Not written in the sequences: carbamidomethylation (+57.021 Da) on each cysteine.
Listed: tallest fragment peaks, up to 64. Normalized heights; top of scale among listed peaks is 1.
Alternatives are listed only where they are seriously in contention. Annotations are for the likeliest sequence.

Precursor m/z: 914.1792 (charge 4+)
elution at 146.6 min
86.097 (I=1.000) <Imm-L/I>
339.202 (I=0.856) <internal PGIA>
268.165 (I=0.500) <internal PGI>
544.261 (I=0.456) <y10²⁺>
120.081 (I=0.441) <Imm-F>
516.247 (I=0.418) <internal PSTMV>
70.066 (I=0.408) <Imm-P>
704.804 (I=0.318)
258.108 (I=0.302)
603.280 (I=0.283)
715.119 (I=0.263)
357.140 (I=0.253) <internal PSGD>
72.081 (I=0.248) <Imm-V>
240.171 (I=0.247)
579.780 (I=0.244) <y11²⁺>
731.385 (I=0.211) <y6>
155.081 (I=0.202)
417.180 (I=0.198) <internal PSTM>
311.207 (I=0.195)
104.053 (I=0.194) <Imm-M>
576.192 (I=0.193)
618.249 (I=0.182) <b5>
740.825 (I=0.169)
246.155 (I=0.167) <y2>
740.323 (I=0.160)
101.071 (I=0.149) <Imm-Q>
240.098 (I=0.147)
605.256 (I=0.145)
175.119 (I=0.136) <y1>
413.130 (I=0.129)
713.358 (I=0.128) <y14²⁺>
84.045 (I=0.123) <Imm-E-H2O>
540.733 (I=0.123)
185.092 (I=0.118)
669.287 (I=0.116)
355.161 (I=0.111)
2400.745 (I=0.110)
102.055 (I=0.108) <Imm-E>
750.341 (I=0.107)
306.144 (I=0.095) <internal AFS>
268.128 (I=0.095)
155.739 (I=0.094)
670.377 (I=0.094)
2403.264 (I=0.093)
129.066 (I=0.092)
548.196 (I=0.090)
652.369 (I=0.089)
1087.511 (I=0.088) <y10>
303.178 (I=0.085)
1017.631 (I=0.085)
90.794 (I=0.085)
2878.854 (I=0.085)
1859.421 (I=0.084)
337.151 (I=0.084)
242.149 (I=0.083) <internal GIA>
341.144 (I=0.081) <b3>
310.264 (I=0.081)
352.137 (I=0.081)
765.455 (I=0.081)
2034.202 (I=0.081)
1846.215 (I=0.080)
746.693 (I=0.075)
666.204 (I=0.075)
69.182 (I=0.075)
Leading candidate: NPENYFSDIEQAAFSPSTMVPGIAPSGDPM(ox)LQAR - low, 60%
Neutral mass: 3652.688 Da

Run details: The sample was sourced from Cryptococcus neoformans VNI. Sample details: strain: clinical isolate 2807 (VNI); material: cytoplasmic protein extract of yeast cells; medium: minimal medium. Cleaved with trypsin. MS instrument: Q Exactive HF.